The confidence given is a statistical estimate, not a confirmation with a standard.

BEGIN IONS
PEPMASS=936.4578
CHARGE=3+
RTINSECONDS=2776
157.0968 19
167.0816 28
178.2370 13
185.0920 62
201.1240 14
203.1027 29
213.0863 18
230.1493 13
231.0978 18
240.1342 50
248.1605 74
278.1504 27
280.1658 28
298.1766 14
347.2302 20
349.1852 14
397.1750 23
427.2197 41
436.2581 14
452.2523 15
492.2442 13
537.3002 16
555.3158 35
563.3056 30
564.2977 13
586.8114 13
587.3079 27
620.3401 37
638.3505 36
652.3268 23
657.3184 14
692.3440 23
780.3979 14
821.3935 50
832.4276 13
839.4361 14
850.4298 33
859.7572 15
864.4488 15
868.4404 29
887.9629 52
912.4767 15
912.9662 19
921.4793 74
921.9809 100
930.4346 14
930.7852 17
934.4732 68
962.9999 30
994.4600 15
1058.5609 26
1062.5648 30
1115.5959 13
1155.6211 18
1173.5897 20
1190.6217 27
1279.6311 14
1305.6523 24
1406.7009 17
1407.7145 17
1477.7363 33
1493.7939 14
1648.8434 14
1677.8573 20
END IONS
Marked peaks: 248.1605 -> y2, 347.2302 -> y3, 563.3056 -> y5, 692.3440 -> y6, 821.3935 -> y7, 934.4732 -> y8, 1062.5648 -> y9, 1190.6217 -> y10, 1305.6523 -> y11, 1406.7009 -> y12, 1477.7363 -> y13, 921.4793 -> y17(2+), 859.7572 -> y23(3+), 231.0978 -> b2, 657.3184 -> b6, 230.1493 -> y2-H2O, 1173.5897 -> y10-NH3, 586.8114 -> y10-H2O(2+), 587.3079 -> y10-NH3(2+), 780.3979 -> y14-NH3(2+), 864.4488 -> y16-NH3(2+), 912.4767 -> y17-H2O(2+), 912.9662 -> y17-NH3(2+), 962.9999 -> y18-H3PO4(2+), 213.0863 -> b2-H2O, 397.1750 -> b4-H2O, 868.4404 -> b8-H3PO4, 203.1027 -> a2, 930.7852 -> precursor-NH3(3+), 157.0968 -> internal-PS-CO, 167.0816 -> internal-PS-H2O, 185.0920 -> internal-PS, 201.1240 -> internal-SI, 280.1658 -> internal-PSI-H2O, 298.1766 -> internal-PSI, 427.2197 -> internal-PSIE, 436.2581 -> internal-PPAVA, 537.3002 -> internal-PPAVAT, 555.3158 -> internal-PSIEK, 921.9809 -> y17(2+) iso1, 1407.7145 -> y12 iso1
Match: ETPSIEKT(+79.97)PPAVATDQKLEESEVTK
Chance of being right: 0.95
PTMs: phosphorylation on T8
Calculated monoisotopic mass: 2806.3525 Da
Mass error: -0.3 ppm
Intensity explained: 70%
Bond coverage: 14 of 24
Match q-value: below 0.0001
Source protein: Protein piccolo (Pclo, Q9QYX7)
Location: 1113-1137
Precursor neutral mass: 2806.352 Da

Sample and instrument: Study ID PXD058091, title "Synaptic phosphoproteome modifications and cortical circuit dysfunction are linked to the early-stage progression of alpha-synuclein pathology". Material from Mus musculus was analysed. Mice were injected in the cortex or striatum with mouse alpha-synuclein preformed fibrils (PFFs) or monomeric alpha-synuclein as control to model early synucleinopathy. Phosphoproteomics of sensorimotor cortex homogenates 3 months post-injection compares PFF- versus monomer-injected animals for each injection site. Experimental condition: strain: C57; material: sensorimotor cortex homogenate; treatment: alpha-synuclein preformed fibrils; time: 3 months post-injection; extract: phosphopeptide enrichment (PolyMAC). For digestion, trypsin was used. The peptide ions were fragmented by HCD; the mass spectrometer was Orbitrap Fusion Lumos.